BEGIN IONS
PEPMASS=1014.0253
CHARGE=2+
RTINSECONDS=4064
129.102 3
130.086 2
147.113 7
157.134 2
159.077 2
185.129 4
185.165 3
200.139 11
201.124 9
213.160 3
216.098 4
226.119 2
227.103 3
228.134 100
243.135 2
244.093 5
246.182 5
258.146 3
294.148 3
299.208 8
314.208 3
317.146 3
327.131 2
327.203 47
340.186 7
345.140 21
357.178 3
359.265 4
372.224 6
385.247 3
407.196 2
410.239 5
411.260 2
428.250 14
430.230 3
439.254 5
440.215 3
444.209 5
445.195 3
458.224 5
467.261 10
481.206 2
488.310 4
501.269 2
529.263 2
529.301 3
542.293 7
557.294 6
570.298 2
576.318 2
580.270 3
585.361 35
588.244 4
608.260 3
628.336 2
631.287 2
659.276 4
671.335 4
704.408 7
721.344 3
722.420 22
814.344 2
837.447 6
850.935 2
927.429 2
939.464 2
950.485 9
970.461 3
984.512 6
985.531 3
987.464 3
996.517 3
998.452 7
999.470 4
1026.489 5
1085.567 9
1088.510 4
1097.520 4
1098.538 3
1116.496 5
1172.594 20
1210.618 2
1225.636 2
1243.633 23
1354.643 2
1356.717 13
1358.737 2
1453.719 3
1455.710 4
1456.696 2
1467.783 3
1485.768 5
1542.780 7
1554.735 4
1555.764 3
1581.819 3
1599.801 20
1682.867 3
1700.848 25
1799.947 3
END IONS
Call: (carb)-ALVTGGEIASTFDHPELVK
Reliability: 99%
Formula: C90H143N23O30; Theoretical neutral mass: 2026.0371 Da; Precursor mass error: -0.5 ppm; Organism: Homo sapiens; Neutral mass: 2026.036 Da; Order taken from the database: A1-L2
Assignments: y1-H2O (129.102), y1-NH3 (130.086), y1 (147.113), int IA-CO (157.134), int TG (159.077), int IA (185.129), int LV-CO (185.165), a2 (200.139), int VT (201.124), int LV (213.160), int TGG (216.098), int PE (227.103), b2 (228.134), int EI (243.135), int GGE (244.093), y2 (246.182), int VTG (258.146), a3 (299.208), int LVT (314.208), b3 (327.203), int PEL (340.186), int TGGE (345.140), int GGEI (357.178), y3 (359.265), int ASTF (407.196), b4-H2O (410.239), b4 (428.250), int PELV (439.254), b5-H2O (467.261), y4 (488.310), b6 (542.293), y5 (585.361), b7 (671.335), y6-H2O (704.408), y6 (722.420), y7 (837.447), y16^2 (850.935), y8 (984.512), y9 (1085.567), y10 (1172.594), y11 (1243.633), y12 (1356.717), y13 (1485.768), y14 (1542.780), y15 (1599.801), y16 (1700.848)

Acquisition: The origin of the sample is Homo sapiens. Recorded for this sample: clinical group: histologically normal; time: adult; material: monocytes; extract: basic reversed-phase peptide fractionation; method: basic reversed-phase fractionation, LTQ Orbitrap Elite; fraction: 12. The data were collected using HCD fragmentation.